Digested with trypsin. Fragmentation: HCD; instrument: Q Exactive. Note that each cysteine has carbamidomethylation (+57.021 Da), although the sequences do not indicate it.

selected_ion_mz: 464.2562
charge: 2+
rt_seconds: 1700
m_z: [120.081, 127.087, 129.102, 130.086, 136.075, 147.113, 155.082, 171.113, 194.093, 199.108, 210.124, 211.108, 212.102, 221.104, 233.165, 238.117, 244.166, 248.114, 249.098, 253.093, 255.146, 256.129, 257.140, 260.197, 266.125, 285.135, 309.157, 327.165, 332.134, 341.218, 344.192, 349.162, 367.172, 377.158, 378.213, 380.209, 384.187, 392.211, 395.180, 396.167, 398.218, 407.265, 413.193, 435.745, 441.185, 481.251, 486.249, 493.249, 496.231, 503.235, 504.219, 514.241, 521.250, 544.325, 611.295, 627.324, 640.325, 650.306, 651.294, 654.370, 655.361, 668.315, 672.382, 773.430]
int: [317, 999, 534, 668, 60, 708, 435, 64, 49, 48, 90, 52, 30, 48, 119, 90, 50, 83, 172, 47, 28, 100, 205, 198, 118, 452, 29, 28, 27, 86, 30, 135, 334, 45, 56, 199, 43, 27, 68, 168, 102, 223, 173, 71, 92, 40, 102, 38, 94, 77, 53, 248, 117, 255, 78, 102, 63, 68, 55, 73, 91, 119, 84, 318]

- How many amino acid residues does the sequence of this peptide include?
  A total of 8 residues.

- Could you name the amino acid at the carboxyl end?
  The residue is lysine (K).

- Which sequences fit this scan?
  GPTQHFIK 0.99

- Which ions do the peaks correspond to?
  imm(F) (120.081), a2 (127.087), y1-18 (129.102), y1-17 (130.086), y1 (147.113), b2 (155.082), int PT-28 (171.113), int PT (199.108), b3-18 (238.117), b3 (256.129), int HF-28 (257.140), y2 (260.197), int QH (266.125), int HF (285.135), int PTQ-18 (309.157), int PTQ (327.165), int TQH-18 (349.162), int TQH (367.172), y6-18^2 (378.213), b4 (384.187), int HFI (398.218), y3 (407.265), int QHF (413.193), y7^2 (435.745), a5 (493.249), b5-18 (503.235), b5-17 (504.219), int TQHF (514.241), b5 (521.250), y4 (544.325), int PTQHF (611.295), a6 (640.325), b6-18 (650.306), b6-17 (651.294), y5-17 (655.361), b6 (668.315), y5 (672.382), y6 (773.430)

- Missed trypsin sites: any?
  The peptide contains none.

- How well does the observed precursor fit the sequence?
  That is an error of +0.5 ppm, since the calculated m/z is 464.2560.

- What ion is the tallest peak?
  It is a2 at m/z 127.087: the first 2 residues (GP), charge 1+, minus CO.